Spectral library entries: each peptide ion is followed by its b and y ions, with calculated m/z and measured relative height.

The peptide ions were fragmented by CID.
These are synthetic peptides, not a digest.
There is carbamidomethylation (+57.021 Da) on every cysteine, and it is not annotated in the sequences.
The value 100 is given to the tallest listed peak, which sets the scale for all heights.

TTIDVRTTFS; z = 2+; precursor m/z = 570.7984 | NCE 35
203.103 30 b2
253.118 36 y2
316.187 6 b3
343.695 3 b6++
394.219 3 b7++
413.209 12 y7++
431.214 21 b4
444.743 12 b8++
455.214 15 y4
469.751 73 y8++
518.277 64 b9++
520.275 18 y9++
530.282 27 b5
611.315 55 y5
686.383 30 b6
710.383 36 y6
787.431 9 b7
825.410 94 y7
888.479 58 b8
938.494 100 y8
1035.547 6 b9

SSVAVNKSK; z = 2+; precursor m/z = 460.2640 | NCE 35
147.113 6 y1
175.071 9 b2
234.145 8 y2
274.140 16 b3
323.698 7 y6++
345.177 17 b4
362.240 5 y3
373.232 85 y7++
387.211 11 b8++
416.748 20 y8++
444.245 9 b5
476.283 30 y4
558.288 4 b6
575.351 53 y5
646.388 100 y6
686.383 3 b7
745.457 26 y7
773.415 12 b8

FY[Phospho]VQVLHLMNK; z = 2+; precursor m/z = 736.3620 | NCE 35
261.156 12 y2
391.105 77 b2
392.196 27 y3
484.225 4 b7++
490.174 46 b3
505.280 35 y4
541.313 13 y9++
606.288 7 b9++
618.232 42 b4
642.339 76 y5
663.309 20 b10++
717.301 52 b5
755.423 100 y6
830.385 25 b6
854.492 70 y7
967.444 34 b7
982.550 45 y8
1080.528 34 b8
1081.619 76 y9
1211.568 42 b9
1324.648 4 y10
1325.611 23 b10

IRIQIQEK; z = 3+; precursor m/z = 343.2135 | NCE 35
135.600 2 b2++
147.113 16 y1
192.142 4 b3++
202.611 5 y3++
256.171 37 b4++
259.153 36 y4++
270.192 34 b2
276.155 12 y2
312.713 23 b5++
323.182 7 y5++
376.742 6 b6++
379.724 52 y6++
383.277 11 b3
404.214 64 y3
441.264 10 b7++
457.775 100 y7++
511.335 48 b4
517.298 51 y4
624.419 5 b5
645.357 2 y5

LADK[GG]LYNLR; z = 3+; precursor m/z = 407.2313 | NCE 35
175.119 13 y1
185.128 19 b2
201.627 5 y3++
271.650 5 b4++
283.158 23 y4++
288.203 26 y2
300.155 8 b3
328.192 33 b5++
339.700 7 y5++
402.246 45 y3
460.769 12 y6++
466.745 7 b7++
518.283 100 y7++
523.287 3 b8++
542.293 8 b4
553.801 45 y8++
565.309 54 y4
655.377 14 b5
678.393 5 y5
818.441 1 b6

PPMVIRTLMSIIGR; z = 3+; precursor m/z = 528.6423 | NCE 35
175.119 1 y1
338.694 2 y6++
345.224 3 y3
398.231 1 b7++
425.222 1 b4
454.773 2 b8++
458.309 3 y4
520.293 3 b9++
545.341 6 y5
580.353 11 y10++
620.351 3 b11++
629.887 30 y11++
676.381 4 y6
695.407 38 y12++
743.933 100 y13++

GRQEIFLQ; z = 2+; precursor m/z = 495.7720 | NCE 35
147.076 19 y1
214.130 2 b2
260.160 32 y2
342.188 2 b3
366.195 3 b6++
407.229 54 y3
422.737 28 b7++
467.261 10 y7++
471.231 9 b4
520.313 6 y4
584.315 72 b5
731.383 48 b6
777.414 2 y6
844.468 100 b7

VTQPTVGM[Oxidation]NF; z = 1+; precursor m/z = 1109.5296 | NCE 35
484.186 2 y4
527.282 1 b5
583.254 6 y5
626.351 16 b6
683.372 1 b7
684.302 1 y6
781.355 100 y7
830.408 9 b8
909.413 17 y8
944.451 10 b9
1010.461 3 y9

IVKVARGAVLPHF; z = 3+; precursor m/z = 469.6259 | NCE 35
166.086 8 y1
213.160 9 b2
303.145 5 y2
334.234 3 b6++
341.255 5 b3
342.197 5 y6++
362.745 2 b7++
370.708 2 y7++
398.264 5 b8++
400.198 18 y3
440.323 5 b4
447.798 11 b9++
448.759 34 y8++
484.277 7 y9++
504.340 11 b10++
511.360 4 b5
513.282 1 y4
533.811 31 y10++
552.866 21 b11++
597.859 100 y11++
612.350 3 y5
621.396 19 b12++
647.393 26 y12++
667.461 2 b6
683.388 1 y6
740.409 1 y7
795.520 7 b8
894.588 2 b9
896.510 1 y8

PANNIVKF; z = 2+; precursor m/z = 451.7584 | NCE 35
166.086 10 y1
169.097 32 b2
283.140 5 b3
367.713 45 y6++
369.219 53 b7++
393.250 69 y3
510.267 23 b5
734.420 100 y6
737.430 12 b7

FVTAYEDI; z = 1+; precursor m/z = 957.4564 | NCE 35
348.192 2 b3
376.171 1 y3
419.229 6 b4
539.235 14 y4
582.292 34 b5
610.272 14 y5
711.335 81 b6
810.388 3 y7
826.362 100 b7

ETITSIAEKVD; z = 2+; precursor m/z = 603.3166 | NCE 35
231.098 4 b2
233.113 17 y2
344.182 5 b3
361.208 32 y3
381.206 1 y7++
431.729 4 y8++
445.229 10 b4
487.264 54 b9++
488.271 13 y9++
490.251 32 y4
532.261 7 b5
536.798 100 b10++
538.795 6 y10++
561.288 85 y5
645.345 15 b6
674.372 26 y6
716.383 10 b7
761.404 33 y7
845.425 22 b8
862.452 26 y8
973.520 68 b9
975.536 12 y9
1072.589 15 b10

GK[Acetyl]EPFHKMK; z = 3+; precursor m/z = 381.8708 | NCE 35
147.113 5 y1
227.618 6 b4++
228.134 80 b2
272.157 9 y4++
278.153 5 y2
301.153 2 b5++
345.691 6 y5++
357.177 59 b3
369.682 39 b6++
394.218 100 y6++
406.248 7 y3
433.730 2 b7++
454.230 4 b4
458.739 86 y7++
499.250 15 b8++
543.307 16 y4
601.298 3 b5
690.376 2 y5
738.357 1 b6